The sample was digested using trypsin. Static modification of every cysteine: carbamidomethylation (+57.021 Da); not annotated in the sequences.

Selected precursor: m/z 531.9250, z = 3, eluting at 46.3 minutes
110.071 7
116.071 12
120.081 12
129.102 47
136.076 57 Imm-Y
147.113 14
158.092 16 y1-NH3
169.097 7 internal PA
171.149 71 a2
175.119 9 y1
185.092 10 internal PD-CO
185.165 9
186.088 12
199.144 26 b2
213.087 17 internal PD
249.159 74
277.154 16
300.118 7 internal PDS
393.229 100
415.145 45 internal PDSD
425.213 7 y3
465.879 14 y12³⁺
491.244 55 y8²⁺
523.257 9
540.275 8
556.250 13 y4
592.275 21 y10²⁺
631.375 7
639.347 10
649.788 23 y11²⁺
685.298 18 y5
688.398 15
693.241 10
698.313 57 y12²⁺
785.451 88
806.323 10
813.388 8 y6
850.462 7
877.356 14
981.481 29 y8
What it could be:
1. VVPDSDPAKEMYSR | high, 99%
Mods: none
Formula: C68H108N18O24S
Calculated mass: 1592.7505 Da
Precursor error: +1.7 ppm
Cleavages seen: 9 of 13
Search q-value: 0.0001
Neutral mass: 1592.753 Da
Residues whose order the peaks leave open: S5-D6, P7-A8, Y12-S13